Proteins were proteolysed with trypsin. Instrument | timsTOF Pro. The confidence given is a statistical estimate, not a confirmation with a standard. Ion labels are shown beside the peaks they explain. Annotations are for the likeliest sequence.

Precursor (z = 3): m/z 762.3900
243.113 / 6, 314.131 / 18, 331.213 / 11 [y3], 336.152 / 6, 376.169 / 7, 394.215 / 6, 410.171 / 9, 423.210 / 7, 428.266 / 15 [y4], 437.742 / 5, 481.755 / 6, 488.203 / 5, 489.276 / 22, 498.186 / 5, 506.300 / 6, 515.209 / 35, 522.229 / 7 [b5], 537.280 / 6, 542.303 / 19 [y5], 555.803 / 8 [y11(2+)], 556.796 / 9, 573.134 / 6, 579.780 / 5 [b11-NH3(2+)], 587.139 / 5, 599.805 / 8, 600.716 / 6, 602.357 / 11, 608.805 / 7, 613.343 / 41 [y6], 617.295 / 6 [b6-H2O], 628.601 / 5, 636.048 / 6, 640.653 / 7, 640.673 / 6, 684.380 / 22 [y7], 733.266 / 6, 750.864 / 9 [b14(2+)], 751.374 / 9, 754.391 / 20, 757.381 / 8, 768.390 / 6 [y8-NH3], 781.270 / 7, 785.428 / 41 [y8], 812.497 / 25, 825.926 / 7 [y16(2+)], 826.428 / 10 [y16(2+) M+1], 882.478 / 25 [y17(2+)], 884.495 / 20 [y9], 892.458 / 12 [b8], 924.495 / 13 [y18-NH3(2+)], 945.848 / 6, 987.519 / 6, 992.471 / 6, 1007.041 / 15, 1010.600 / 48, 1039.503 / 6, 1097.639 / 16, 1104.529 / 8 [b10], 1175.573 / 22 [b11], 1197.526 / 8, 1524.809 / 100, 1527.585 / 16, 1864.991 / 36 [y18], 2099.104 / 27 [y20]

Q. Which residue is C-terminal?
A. Arginine (R).

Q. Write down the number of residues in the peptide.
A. Residue count: 22.

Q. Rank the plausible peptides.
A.
#1 ADSFTLTRPDAPEVTAANPGVR [confident, 99%]
Probably co-isolated: DPTNSPTPLIQVSR [z=2] - 489.276 = y4, 515.209 = b5, 812.497 = y7, 1010.600 = y9, 1097.639 = y10